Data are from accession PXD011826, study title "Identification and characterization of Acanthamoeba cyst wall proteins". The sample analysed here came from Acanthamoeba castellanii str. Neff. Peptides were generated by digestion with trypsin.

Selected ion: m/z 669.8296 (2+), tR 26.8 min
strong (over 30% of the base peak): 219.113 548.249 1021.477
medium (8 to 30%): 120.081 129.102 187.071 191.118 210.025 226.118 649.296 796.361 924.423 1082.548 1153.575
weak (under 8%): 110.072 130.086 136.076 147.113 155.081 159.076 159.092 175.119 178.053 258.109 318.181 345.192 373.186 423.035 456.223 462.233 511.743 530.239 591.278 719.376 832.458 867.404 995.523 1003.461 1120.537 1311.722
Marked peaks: 120.081 imm. F | 129.102 y1-H2O | 130.086 y1-NH3 | 147.113 y1 | 155.081 int(PG) | 191.118 a2 | 219.113 b2 | 226.118 int(PGA) | 318.181 b3 | 373.186 int(PGAF) | 530.239 y5-H2O | 548.249 y5 | 649.296 y6 | 796.361 y7 | 867.404 y8 | 924.423 y9 | 1003.461 y10-H2O | 1021.477 y10 | 1120.537 y11
ID: FAVPGAFTPGC[+57.0215]SK (0.99)
Elemental formula: C61H91N15O17S
Calculated monoisotopic mass: 1337.6438 Da
Intensity explained: 73%
Bond coverage: 8 of 12
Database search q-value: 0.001
Species: Acanthamoeba castellanii
Neutral mass: 1337.645 Da
Peptide ends: one end was not made by the enzyme